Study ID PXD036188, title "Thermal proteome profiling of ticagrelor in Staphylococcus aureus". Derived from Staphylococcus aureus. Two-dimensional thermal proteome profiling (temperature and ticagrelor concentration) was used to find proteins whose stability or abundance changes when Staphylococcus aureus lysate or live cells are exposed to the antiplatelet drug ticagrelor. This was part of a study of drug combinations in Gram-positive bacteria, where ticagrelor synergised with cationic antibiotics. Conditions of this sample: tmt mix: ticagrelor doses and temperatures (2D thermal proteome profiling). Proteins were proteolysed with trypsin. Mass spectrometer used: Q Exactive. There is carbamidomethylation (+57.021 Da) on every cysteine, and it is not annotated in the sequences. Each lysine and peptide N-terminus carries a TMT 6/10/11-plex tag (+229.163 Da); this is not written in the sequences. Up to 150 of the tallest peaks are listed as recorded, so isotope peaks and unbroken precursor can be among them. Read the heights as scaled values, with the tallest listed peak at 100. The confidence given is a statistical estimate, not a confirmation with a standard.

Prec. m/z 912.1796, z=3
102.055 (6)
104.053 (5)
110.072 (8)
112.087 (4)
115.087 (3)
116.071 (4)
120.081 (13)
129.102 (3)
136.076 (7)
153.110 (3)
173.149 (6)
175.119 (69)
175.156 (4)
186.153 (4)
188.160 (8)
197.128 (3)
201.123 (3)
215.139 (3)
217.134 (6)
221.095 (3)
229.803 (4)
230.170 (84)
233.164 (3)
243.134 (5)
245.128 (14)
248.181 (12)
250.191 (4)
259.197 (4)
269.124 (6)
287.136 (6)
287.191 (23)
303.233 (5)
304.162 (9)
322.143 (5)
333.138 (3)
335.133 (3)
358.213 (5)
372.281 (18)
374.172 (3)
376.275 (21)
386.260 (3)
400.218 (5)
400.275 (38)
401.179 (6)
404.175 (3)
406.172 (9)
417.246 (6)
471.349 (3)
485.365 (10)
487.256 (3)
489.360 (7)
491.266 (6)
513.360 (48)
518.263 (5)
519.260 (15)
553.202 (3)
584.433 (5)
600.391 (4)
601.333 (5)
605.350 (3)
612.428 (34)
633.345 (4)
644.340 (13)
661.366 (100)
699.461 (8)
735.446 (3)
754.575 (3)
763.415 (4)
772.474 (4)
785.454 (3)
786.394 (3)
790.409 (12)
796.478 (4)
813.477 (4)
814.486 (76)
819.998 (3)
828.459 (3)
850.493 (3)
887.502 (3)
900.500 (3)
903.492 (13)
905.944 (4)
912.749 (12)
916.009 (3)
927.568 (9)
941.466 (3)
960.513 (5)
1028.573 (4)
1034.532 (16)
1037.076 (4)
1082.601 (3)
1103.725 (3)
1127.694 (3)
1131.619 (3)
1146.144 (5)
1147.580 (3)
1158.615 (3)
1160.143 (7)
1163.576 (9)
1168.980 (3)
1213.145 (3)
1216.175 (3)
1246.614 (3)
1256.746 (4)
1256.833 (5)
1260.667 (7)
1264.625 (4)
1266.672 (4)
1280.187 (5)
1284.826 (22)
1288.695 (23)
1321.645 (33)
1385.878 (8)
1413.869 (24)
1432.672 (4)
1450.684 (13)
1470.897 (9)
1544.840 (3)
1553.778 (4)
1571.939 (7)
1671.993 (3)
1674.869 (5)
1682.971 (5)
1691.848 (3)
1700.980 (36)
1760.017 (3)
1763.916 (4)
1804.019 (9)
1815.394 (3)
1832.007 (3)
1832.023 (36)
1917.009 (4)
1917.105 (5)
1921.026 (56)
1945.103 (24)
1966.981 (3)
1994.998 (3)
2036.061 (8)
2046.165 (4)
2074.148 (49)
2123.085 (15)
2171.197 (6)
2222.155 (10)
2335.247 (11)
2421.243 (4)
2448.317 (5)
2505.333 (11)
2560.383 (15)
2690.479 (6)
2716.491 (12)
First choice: GLLVSDIKEGTEMIEPFIER
Estimated confidence: 0.99
Elemental formula: C117[13C]8H206N26[15N]2O37S; Calculated mass: 2733.5028 Da; Mass error: +5.2 ppm; Explained intensity: 73%; Observed mass: 2733.517 Da; Residues whose order the peaks leave open: none
Identified fragments: 102.055 E immonium; 104.053 M immonium; 112.087 R-NH3 immonium; 120.081 F immonium; 175.119 y1; 215.139 int(IE-CO); 217.134 int(PF-CO); 230.170 intact tag; 243.134 int(IE); 245.128 int(PF); 259.197 a1; 287.136 y2-NH3; 287.191 b1; 304.162 y2; 358.213 int(PFI); 372.281 a2; 374.172 int(EMI); 400.218 y3-NH3; 400.275 b2; 417.246 y3; 471.349 int(IK); 485.365 a3; 487.256 int(IEPF); 513.360 b3; 584.433 a4; 600.391 int(IKE); 612.428 b4; 644.340 y5-NH3; 661.366 y5; 699.461 b5; 790.409 y6; 796.478 b6-H2O; 814.486 b6; 903.492 y7; 927.568 b7; 1028.573 b15-H2O++; 1034.532 y8; 1163.576 y9; 1216.175 b18++; 1246.614 y10-H2O; 1256.833 a8; 1264.625 y10; 1284.826 b8; 1321.645 y11; 1385.878 a9; 1413.869 b9; 1432.672 y12-H2O; 1450.684 y12; 1470.897 b10; 1571.939 b11; 1682.971 b12-H2O; 1700.980 b12; 1804.019 a13; 1832.023 b13; 1917.105 a14; 1921.026 y14; 1945.103 b14; 2036.061 y15; 2046.165 a15; 2074.148 b15; 2123.085 y16; 2171.197 b16; 2222.155 y17; 2335.247 y18; 2448.317 y19; 2560.383 b19